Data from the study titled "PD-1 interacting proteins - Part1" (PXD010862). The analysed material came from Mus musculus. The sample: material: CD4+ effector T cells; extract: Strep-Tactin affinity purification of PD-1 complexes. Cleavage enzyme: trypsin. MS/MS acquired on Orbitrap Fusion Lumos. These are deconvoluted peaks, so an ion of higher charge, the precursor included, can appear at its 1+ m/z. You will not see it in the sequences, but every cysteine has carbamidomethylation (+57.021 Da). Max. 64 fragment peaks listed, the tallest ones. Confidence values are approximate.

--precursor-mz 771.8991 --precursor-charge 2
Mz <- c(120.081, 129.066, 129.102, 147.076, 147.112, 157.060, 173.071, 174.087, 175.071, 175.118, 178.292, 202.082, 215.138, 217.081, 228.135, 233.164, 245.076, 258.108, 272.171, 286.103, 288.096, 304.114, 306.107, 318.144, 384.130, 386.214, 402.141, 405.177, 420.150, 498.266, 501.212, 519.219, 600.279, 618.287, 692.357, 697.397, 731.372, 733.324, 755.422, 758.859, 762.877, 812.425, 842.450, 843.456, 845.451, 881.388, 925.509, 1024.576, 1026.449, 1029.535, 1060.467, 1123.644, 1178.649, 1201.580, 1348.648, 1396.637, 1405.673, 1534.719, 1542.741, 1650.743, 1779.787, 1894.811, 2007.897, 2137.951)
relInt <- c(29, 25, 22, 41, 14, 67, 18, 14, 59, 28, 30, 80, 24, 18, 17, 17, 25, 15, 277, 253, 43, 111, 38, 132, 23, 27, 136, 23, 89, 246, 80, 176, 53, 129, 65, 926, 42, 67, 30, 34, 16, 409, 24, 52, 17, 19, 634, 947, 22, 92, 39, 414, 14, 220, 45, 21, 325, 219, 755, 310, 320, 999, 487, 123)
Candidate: GGSW(diox)VVIDPTINPR, 90%
Modified residues: dioxidation on W4
Formula: C68H107N19O22
Calculated mass: 1541.7838 Da
Precursor error: -0.1 ppm
Matched intensity: 47%
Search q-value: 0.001
Protein's organism: Mus musculus
Stretches of unproven order: G1-S3, P9-I11
Peaks accounted for: 1024.576 -> y9, 697.397 -> y6, 925.509 -> y8, 1123.644 -> y10, 812.425 -> y7, 272.171 -> y2, 519.219 -> b5, 402.141 -> b4-H2O, 318.144 -> internal-W(diox)V, 618.287 -> b6, 420.150 -> b4, 202.082 -> b3, 501.212 -> b5-H2O, 600.279 -> b6-H2O, 288.096 -> internal-SW(diox)-H2O, 731.372 -> b7, 306.107 -> internal-SW(diox), 175.118 -> y1, 386.214 -> y3, 215.138 -> internal-TI, 405.177 -> internal-SW(diox)V, 228.135 -> internal-IN, 174.087 -> a3